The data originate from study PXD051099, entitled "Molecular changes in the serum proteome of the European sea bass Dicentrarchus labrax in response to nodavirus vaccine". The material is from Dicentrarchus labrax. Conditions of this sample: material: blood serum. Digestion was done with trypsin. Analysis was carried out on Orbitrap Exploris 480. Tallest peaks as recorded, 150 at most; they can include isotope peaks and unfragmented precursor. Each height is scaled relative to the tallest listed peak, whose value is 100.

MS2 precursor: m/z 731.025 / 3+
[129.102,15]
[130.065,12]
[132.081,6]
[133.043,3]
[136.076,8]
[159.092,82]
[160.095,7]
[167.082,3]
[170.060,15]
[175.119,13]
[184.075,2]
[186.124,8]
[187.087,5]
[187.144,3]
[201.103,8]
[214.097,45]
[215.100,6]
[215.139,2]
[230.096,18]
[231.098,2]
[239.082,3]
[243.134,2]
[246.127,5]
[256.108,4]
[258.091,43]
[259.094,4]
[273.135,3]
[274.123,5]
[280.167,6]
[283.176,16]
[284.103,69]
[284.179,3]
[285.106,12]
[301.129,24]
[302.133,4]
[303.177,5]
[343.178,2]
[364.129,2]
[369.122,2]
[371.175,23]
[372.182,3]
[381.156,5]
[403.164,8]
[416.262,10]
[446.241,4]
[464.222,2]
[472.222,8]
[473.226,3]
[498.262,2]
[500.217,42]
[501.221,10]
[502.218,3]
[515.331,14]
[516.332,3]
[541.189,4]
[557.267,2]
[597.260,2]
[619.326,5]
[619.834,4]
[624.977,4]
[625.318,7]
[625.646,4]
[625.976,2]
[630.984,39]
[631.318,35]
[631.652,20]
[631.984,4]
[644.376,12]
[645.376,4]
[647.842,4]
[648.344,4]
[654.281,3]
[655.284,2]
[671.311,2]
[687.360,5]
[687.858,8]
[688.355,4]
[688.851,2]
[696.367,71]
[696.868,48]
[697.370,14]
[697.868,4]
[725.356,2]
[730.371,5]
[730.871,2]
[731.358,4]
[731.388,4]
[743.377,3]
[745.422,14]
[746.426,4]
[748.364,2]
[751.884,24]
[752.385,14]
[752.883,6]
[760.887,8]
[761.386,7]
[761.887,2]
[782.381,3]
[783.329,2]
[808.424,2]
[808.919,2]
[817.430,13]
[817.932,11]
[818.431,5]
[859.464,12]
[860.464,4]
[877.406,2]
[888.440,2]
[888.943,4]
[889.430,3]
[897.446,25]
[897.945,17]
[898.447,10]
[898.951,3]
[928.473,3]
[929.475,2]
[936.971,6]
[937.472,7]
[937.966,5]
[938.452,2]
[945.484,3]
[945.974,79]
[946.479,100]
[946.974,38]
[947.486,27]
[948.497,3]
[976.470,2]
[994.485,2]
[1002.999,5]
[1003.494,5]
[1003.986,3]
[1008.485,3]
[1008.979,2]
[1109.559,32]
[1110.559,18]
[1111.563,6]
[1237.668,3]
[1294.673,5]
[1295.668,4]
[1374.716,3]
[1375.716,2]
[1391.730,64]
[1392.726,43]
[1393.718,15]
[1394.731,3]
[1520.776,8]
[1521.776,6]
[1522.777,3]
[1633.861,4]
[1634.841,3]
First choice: WNPC[Carbamidomethyl]LEPGKYSNTEVLQR
Est. probability: 99%
Modified residues: carbamidomethylation on C4; Theoretical neutral mass: 2190.0528 Da; Bonds covered: 16 of 17; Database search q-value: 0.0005; Protein: Biotinidase (A0A8C4ELY3); Position in protein: 129-146; Residues the ladder does not order: Y10-S11
Identified fragments: 133.043 Imm-C(cam) | 136.076 Imm-Y | 159.092 Imm-W | 160.095 Imm-W 13C | 175.119 y1 | 186.124 internal-GK | 215.139 internal-LE-CO | 230.096 internal-PC[Carbamidomethyl]-CO | 231.098 internal-TE | 243.134 internal-LE | 246.127 internal-C[Carbamidomethyl]L-CO | 258.091 internal-PC[Carbamidomethyl] | 259.094 internal-PC[Carbamidomethyl] 13C | 273.135 a2 | 274.123 internal-C[Carbamidomethyl]L | 283.176 internal-PGK | 284.103 b2-NH3 | 284.179 internal-PGK 13C | 285.106 b2-NH3 13C | 301.129 b2 | 302.133 b2 13C | 303.177 y2 | 371.175 internal-PC[Carbamidomethyl]L | 372.182 internal-PC[Carbamidomethyl]L 13C | 381.156 b3-NH3 | 403.164 internal-C[Carbamidomethyl]LE | 416.262 y3 | 446.241 internal-PGKY | 500.217 internal-PC[Carbamidomethyl]LE | 501.221 internal-PC[Carbamidomethyl]LE 13C | 515.331 y4 | 516.332 y4 13C | 541.189 b4-NH3 | 619.326 y10(2+) | 619.834 y10(2+) 13C | 630.984 y16(3+) | 631.318 y16(3+) 13C | 631.652 y16(3+) 13C2 | 631.984 y16(3+) 13C3 | 644.376 y5 | 645.376 y5 13C | 647.842 y11(2+) | 648.344 y11(2+) 13C | 687.360 y12-H2O(2+) | 687.858 y12-NH3(2+) | 688.355 y12-NH3(2+) 13C | 688.851 y12-NH3(2+) 13C2 | 696.367 y12(2+) | 696.868 y12(2+) 13C | 697.370 y12(2+) 13C2 | 697.868 y12(2+) 13C3 | 725.356 p-NH3(3+) | 745.422 y6 | 746.426 y6 13C | 751.884 y13-H2O(2+) | 752.385 y13-H2O(2+) 13C | 752.883 y13-H2O(2+) 13C2 | 760.887 y13(2+) | 761.386 y13(2+) 13C | 761.887 y13(2+) 13C2 | 808.424 y14-H2O(2+) | 808.919 y14-H2O(2+) 13C | 817.430 y14(2+) | 817.932 y14(2+) 13C | 818.431 y14(2+) 13C2 | 859.464 y7 | 860.464 y7 13C | 888.440 y15-H2O(2+) | 888.943 y15-H2O(2+) 13C | 897.446 y15(2+) | 897.945 y15(2+) 13C | 898.447 y15(2+) 13C2 | 898.951 y15(2+) 13C3 | 936.971 y16-H2O(2+) | 937.472 y16-H2O(2+) 13C | 937.966 y16-H2O(2+) 13C2 | 945.974 y16(2+) | 946.479 y16(2+) 13C | 946.974 y16(2+) 13C2 | 994.485 y17-NH3(2+) | 1002.999 y17(2+) | 1003.494 y17(2+) 13C | 1109.559 y9 | 1110.559 y9 13C | 1111.563 y9 13C2 | 1294.673 y11 | 1295.668 y11 13C | 1391.730 y12 | 1392.726 y12 13C | 1393.718 y12 13C2 | 1394.731 y12 13C3 | 1520.776 y13 | 1521.776 y13 13C | 1522.777 y13 13C2 | 1633.861 y14